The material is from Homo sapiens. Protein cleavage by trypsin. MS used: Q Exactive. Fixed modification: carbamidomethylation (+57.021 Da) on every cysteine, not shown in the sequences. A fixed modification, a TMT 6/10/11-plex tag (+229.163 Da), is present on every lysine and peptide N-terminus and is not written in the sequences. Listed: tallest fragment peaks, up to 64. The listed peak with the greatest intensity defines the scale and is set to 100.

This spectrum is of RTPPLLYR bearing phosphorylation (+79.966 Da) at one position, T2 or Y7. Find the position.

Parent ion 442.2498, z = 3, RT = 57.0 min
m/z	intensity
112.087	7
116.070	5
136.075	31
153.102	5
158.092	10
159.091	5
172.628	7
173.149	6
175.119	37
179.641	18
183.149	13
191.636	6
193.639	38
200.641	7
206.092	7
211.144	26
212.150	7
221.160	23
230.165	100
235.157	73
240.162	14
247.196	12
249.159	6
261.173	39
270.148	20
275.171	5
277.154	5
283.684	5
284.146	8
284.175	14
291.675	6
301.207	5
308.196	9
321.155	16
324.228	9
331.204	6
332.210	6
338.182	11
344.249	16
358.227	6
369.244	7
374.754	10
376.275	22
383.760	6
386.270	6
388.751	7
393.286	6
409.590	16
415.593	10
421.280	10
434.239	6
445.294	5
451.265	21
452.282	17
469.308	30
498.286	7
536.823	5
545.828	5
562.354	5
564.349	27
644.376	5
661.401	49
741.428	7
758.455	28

Localized to T2: RT[+79.9663]PPLLYR. T2 fits y4 at 564.349, y5 at 661.401 and y6 at 758.455; the alternative, Y7, fails to.

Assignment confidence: 99%
Matched peaks: 112.087 -> R-NH3 immonium, 136.075 -> Y immonium, 158.092 -> y1-NH3, 175.119 -> y1, 183.149 -> int PL-CO, 193.639 -> b1++, 211.144 -> int PL, 212.150 -> int PL M+1, 235.157 -> b2-H3PO4++, 249.159 -> int LY-CO, 277.154 -> int LY, 283.684 -> b3-H3PO4++, 284.146 -> b2++, 308.196 -> int PPL, 321.155 -> y2-NH3, 324.228 -> int PLL, 331.204 -> y5++, 332.210 -> b4-H3PO4++, 338.182 -> y2, 386.270 -> b1, 388.751 -> b5-H3PO4++, 409.590 -> precursor-H3PO4+++, 421.280 -> int PPLL, 434.239 -> y3-NH3, 445.294 -> b6-H3PO4++, 451.265 -> y3, 469.308 -> b2-H3PO4, 564.349 -> y4, 644.376 -> y5-NH3, 661.401 -> y5, 741.428 -> y6-NH3, 758.455 -> y6